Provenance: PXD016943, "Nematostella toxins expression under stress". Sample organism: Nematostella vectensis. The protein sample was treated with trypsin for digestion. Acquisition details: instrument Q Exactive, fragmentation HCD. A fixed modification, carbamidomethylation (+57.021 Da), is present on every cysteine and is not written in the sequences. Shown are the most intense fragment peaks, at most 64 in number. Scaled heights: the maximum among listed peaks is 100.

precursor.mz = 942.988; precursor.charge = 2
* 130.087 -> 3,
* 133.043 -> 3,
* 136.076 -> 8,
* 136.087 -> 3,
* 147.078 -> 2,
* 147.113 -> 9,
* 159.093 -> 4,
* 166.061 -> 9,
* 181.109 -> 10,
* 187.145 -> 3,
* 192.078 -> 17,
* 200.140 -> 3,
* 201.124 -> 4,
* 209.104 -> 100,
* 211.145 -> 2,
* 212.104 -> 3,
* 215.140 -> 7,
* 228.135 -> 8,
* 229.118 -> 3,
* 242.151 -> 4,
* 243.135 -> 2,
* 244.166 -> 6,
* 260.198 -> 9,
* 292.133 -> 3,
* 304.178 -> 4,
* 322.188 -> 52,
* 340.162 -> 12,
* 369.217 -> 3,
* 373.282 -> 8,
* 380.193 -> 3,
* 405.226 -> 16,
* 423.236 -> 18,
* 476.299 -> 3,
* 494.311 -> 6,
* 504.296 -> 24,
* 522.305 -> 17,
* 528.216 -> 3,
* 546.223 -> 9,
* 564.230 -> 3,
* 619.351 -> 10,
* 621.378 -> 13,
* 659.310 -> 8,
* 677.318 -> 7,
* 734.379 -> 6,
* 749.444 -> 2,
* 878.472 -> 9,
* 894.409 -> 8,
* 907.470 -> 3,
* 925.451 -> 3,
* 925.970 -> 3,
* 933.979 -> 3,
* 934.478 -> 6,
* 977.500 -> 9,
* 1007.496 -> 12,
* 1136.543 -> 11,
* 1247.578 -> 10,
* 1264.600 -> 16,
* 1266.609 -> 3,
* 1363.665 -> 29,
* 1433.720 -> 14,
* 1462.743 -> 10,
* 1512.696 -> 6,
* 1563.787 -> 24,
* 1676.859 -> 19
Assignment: AHLTVVQELCDMDLLK 0.99
Modified residues: only the fixed ones
Chemical formula: C81H137N21O26S2
Theoretical neutral mass: 1883.9485 Da
Matched intensity: 79%
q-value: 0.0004
Protein: Vitellogenin (NEMVEDRAFT_v1g205229, A7S177)
Protein positions: 490-505
Order taken from the database: M12-D13
Peak annotations: 147.113 is y1; 260.198 is y2; 373.282 is y3; 619.351 is y5; 734.379 is y6; 894.409 is y7; 1007.496 is y8; 1136.543 is y9; 1264.600 is y10; 1363.665 is y11; 1462.743 is y12; 1563.787 is y13; 1676.859 is y14; 907.470 is y15^2; 209.104 is b2; 322.188 is b3; 423.236 is b4; 522.305 is b5; 621.378 is b6; 749.444 is b7; 878.472 is b8; 1266.609 is b11; 1512.696 is b13; 130.087 is y1-17; 1247.578 is y10-17; 304.178 is b3-18; 405.226 is b4-18; 504.296 is b5-18; 181.109 is a2; 494.311 is a5; 933.979 is p-18^2; 934.478 is p-17^2; 187.145 is int LT-28; 200.140 is int VQ-28; 201.124 is int TV; 215.140 is int LT; 228.135 is int VQ; 229.118 is int DL; 243.135 is int EL; 133.043 is C(cam) immonium